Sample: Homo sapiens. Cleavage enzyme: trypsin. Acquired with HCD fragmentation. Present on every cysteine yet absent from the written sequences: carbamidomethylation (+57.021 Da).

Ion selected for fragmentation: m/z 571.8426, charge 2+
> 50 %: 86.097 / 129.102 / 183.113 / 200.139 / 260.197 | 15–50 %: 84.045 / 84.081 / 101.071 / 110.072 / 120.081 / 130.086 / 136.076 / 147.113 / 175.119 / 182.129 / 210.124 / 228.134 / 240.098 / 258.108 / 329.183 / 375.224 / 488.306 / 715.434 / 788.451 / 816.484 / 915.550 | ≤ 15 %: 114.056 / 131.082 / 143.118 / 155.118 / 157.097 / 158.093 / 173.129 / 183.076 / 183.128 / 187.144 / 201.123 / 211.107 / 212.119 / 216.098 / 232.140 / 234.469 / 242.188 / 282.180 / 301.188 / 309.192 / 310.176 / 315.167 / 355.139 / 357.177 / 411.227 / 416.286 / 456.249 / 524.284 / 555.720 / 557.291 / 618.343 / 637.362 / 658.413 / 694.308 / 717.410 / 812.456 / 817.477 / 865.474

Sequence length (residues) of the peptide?
Length: 11 residues.

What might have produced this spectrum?
QVVTGGIIDLK
Est. probability: 0.99
Close rivals: nothing close

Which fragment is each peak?
84.045 = immonium Q-NH3; 84.081 = immonium K-NH3; 86.097 = immonium L/I; 101.071 = a(1)+; 129.102 = y(1)-H2O+; 130.086 = y(1)-NH3+; 147.113 = y(1)+; 173.129 = int(VT-CO); 183.113 = int(VT-H2O); 200.139 = a(2)+; 201.123 = int(VT); 210.124 = b(2)-H2O+; 211.107 = b(2)-NH3+; 216.098 = int(TGG); 228.134 = b(2)+; 242.188 = y(2)-H2O+; 260.197 = y(2)+; 309.192 = b(3)-H2O+; 310.176 = b(3)-NH3+; 315.167 = int(VTGG); 329.183 = int(TGGI); 375.224 = y(3)+; 411.227 = b(4)-NH3+; 488.306 = y(4)+; 524.284 = b(6)-H2O+; 637.362 = b(7)-H2O+; 658.413 = y(6)+; 715.434 = y(7)+; 816.484 = y(8)+; 865.474 = b(9)-H2O+; 915.550 = y(9)+

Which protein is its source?
Microtubule-actin cross-linking factor 1, isoforms 1/2/3/4/5 (MACF1, Q9UPN3), residues 2410 to 2420.